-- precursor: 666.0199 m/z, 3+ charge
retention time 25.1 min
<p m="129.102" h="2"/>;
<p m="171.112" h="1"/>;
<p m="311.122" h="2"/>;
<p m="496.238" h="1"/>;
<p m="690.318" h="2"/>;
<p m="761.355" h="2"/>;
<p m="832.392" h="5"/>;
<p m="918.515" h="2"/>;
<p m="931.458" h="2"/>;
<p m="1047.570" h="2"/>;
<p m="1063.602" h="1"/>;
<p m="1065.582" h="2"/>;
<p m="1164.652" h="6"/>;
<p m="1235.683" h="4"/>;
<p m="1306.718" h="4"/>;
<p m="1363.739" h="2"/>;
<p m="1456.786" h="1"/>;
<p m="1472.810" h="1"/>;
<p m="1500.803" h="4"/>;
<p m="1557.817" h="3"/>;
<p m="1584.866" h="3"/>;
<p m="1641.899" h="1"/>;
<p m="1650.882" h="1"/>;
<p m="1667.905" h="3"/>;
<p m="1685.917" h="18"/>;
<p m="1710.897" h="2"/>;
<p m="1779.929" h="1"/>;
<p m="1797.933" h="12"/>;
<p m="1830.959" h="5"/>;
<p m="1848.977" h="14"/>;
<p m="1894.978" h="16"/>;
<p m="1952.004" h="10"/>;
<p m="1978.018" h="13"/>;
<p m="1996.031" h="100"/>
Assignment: TPSGKRYKFVAAGHGKYE
How sure: 99%
Modified residues: none
Chemical formula: C91H138N26O25
Theoretical neutral mass: 1995.0326 Da
Precursor mass error: +2.6 ppm
Bonds covered: 13 of 17
Observed mass: 1995.038 Da
What each peak is:
<p m="129.102" h="2"/> = ?;
<p m="171.112" h="1"/> = a2;
<p m="311.122" h="2"/> = y2;
<p m="496.238" h="1"/> = y4;
<p m="690.318" h="2"/> = y6;
<p m="761.355" h="2"/> = y7;
<p m="832.392" h="5"/> = y8;
<p m="918.515" h="2"/> = b8;
<p m="931.458" h="2"/> = y9;
<p m="1047.570" h="2"/> = b9-H2O;
<p m="1063.602" h="1"/> = ?;
<p m="1065.582" h="2"/> = b9;
<p m="1164.652" h="6"/> = b10;
<p m="1235.683" h="4"/> = b11;
<p m="1306.718" h="4"/> = b12;
<p m="1363.739" h="2"/> = b13;
<p m="1456.786" h="1"/> = ?;
<p m="1472.810" h="1"/> = a14;
<p m="1500.803" h="4"/> = b14;
<p m="1557.817" h="3"/> = b15;
<p m="1584.866" h="3"/> = ?;
<p m="1641.899" h="1"/> = ?;
<p m="1650.882" h="1"/> = ?;
<p m="1667.905" h="3"/> = b16-H2O;
<p m="1685.917" h="18"/> = b16;
<p m="1710.897" h="2"/> = y15;
<p m="1779.929" h="1"/> = y16-H2O;
<p m="1797.933" h="12"/> = y16;
<p m="1830.959" h="5"/> = b17-H2O;
<p m="1848.977" h="14"/> = b17;
<p m="1894.978" h="16"/> = y17;
<p m="1952.004" h="10"/> = ?;
<p m="1978.018" h="13"/> = ?;
<p m="1996.031" h="100"/> = precursor

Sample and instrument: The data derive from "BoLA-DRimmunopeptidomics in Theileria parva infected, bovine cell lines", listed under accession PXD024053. This sample is of Bos taurus origin. The spectra come from peptides that were not subjected to protease digestion.